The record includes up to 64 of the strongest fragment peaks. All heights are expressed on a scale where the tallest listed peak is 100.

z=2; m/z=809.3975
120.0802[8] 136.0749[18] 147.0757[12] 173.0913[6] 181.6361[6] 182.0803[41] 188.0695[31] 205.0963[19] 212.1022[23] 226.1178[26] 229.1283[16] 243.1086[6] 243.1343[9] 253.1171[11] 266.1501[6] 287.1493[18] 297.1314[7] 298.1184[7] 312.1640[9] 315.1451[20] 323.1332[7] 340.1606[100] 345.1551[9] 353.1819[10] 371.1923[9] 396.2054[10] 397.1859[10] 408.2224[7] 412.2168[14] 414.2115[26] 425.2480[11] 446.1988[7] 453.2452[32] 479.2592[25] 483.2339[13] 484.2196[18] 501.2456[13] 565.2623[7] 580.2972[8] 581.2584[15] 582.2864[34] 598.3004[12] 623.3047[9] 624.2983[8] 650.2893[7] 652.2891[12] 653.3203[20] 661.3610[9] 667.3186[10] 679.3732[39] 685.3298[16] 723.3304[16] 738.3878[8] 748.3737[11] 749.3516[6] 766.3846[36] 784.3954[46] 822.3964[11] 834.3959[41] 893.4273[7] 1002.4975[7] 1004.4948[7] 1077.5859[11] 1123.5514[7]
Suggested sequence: QWVSPSVPNQIEAY
Posterior probability: 99%
Other contenders: none
Modified residues: none
Explained intensity: 58%
Cleavages seen: 10 of 13
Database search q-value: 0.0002
Order not shown by the fragments: Q1-W2, P8-N9, I11-E12
Peak annotations: 136.07: immonium Y, 182.08: y1, 253.12: y2, 287.15: a2, 297.13: b2-H2O, 298.12: b2-NH3, 315.15: b2, 340.16: internal PNQ, 353.18: internal QIE-H2O, 371.19: internal QIE, 396.21: b3-H2O, 397.19: b3-NH3, 414.21: b3, 453.25: internal PNQI, 483.23: b4-H2O, 484.22: b4-NH3, 501.25: b4, 580.30: b5-H2O, 582.29: internal PNQIE, 598.30: b5, 623.30: y5, 653.32: internal PNQIEA, 667.32: b6-H2O, 685.33: b6, 766.38: b7-H2O, 784.40: b7, 834.40: y7, 1002.50: y9-H2O, 1123.55: b10

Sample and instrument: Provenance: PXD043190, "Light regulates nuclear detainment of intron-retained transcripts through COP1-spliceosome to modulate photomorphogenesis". The material is from Arabidopsis thaliana. Sample details: genotype: DCS2 overexpression (YFP tag); treatment: immunoprecipitation bait DCS2 (YFP tag). Digestion enzyme: trypsin. Acquisition details: instrument Orbitrap Fusion, fragmentation HCD.